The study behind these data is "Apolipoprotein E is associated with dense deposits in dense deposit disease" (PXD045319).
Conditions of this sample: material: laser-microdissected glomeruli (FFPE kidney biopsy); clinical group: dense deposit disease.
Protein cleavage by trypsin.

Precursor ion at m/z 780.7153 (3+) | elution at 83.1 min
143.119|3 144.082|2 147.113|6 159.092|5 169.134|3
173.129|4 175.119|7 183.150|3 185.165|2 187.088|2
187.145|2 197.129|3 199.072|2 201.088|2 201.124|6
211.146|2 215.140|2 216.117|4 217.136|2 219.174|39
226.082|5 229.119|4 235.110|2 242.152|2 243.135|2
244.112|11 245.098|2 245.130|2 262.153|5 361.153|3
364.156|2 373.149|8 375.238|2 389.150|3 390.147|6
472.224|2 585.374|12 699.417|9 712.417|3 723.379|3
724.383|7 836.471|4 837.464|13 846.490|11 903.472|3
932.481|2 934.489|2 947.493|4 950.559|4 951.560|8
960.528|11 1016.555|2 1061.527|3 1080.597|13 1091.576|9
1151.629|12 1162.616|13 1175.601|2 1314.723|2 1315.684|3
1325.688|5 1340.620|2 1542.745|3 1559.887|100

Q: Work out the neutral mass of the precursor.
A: The expression (m/z − 1.00728) × 3 evaluates to 2339.124 Da.

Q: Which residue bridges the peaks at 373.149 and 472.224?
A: The spacing comes out at 99.075. That corresponds to valine (V), residue mass 99.068.

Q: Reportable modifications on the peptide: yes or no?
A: Nope.

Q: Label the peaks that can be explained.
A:
175.119 → y1
262.153 → y2
375.238 → y3
585.374 → y5
699.417 → y6
846.490 → y7
960.528 → y8
1091.576 → y9
1162.616 → y10
1325.688 → y11
244.112 → b2
373.149 → b3
472.224 → b4
245.130 → y2-NH3
216.117 → a2
159.092 → immonium W

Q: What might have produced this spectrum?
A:
1. GWEVVESDLYAMNFNPIISR (confidence 0.99)

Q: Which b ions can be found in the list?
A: b2, b3 and b4.

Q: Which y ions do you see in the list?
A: y1, y2, y3, y5, y6, y7, y8, y9, y10 and y11.